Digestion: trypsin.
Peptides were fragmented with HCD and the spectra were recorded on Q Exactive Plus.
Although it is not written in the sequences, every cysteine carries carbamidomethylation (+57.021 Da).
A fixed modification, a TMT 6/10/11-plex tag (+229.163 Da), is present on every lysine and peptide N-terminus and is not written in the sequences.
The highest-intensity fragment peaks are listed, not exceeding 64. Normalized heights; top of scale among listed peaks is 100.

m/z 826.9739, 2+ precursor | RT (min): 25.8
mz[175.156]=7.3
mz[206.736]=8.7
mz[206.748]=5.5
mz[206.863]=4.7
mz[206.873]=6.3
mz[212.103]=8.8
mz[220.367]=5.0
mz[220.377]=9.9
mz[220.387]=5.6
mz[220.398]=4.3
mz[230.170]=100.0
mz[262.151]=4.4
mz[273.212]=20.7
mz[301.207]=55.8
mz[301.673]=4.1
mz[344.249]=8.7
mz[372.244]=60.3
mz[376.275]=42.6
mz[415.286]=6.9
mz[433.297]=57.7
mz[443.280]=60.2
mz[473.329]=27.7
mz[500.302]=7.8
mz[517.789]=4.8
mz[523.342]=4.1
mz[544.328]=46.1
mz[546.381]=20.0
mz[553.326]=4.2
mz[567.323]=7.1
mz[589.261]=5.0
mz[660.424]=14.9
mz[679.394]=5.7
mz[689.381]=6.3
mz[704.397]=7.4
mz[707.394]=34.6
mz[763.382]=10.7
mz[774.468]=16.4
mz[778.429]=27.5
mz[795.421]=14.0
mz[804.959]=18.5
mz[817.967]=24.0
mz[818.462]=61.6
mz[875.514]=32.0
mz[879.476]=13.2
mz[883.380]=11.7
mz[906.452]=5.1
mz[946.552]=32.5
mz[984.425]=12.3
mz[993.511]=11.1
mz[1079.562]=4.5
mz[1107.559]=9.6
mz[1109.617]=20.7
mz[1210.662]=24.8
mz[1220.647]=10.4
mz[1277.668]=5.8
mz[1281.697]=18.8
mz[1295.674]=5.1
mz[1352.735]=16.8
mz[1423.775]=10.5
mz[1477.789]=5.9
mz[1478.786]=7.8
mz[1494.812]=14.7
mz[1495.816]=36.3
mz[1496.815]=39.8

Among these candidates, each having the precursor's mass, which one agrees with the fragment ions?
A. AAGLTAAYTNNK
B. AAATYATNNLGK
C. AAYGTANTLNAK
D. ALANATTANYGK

B, which is AAATYATNNLGK. A count of matched b and y ions gives 6 for A, 22 for B, 6 for C and 6 for D.

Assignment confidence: confident
Matched peaks: 376.275 = y1; 433.297 = y2; 546.381 = y3; 660.424 = y4; 774.468 = y5; 875.514 = y6; 946.552 = y7; 1109.617 = y8; 1210.662 = y9; 1281.697 = y10; 1352.735 = y11; 301.207 = b1; 372.244 = b2; 443.280 = b3; 544.328 = b4; 707.394 = b5; 778.429 = b6; 879.476 = b7; 993.511 = b8; 1107.559 = b9; 1220.647 = b10; 1277.668 = b11; 689.381 = b5-18; 273.212 = a1; 344.249 = a2; 415.286 = a3; 679.394 = a5; 1079.562 = a9; 817.967 = prec-18^2; 818.462 = prec-17^2; 230.170 = cleaved tag